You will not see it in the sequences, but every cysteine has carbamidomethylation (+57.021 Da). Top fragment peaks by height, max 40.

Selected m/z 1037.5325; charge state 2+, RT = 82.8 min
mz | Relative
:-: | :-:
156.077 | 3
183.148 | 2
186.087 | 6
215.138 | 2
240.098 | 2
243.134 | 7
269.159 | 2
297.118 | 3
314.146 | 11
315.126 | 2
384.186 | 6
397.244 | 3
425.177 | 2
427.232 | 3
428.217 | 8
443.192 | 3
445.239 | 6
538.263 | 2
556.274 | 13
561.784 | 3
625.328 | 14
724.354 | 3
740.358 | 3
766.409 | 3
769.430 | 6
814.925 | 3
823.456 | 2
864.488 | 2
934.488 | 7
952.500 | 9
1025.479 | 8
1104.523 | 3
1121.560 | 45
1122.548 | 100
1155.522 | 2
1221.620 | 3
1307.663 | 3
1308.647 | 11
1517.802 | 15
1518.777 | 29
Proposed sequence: LEGQQPISVPPSTN(deam)STVYR (very high, 99%)
Theoretical neutral mass: 2073.0378 Da | Precursor mass error: +6.1 ppm | Explained intensity: 69% | Source protein: Delta-1-pyrroline-5-carboxylate dehydrogenase, mitochondrial (ALDH4A1, P30038) | Protein positions: 180-198 | Taxon: Homo sapiens | Neutral mass: 2073.050 Da | Residues the ladder does not order: L1-E2, G3-Q4, P6-I7, P11-T13, S15-R19
Interpreted peaks: 625.328 y5; 740.358 y6; 1025.479 y9; 1122.548 y10; 561.784 y10 2+; 1221.620 y11; 1308.647 y12; 1518.777 y14; 243.134 b2; 428.217 b4; 556.274 b5; 766.409 b7; 952.500 b9; 1104.523 y10-H2O; 814.925 y15-H2O 2+; 538.263 b5-H2O; 934.488 b9-H2O; 215.138 a2; 186.087 internal GQ; 314.146 internal GQQ; 397.244 internal PISV; 443.192 internal EGQQ

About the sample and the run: The sample derives from Homo sapiens. Recorded for this sample: method: Q Exactive, LC-MS/MS. Fragmented using HCD.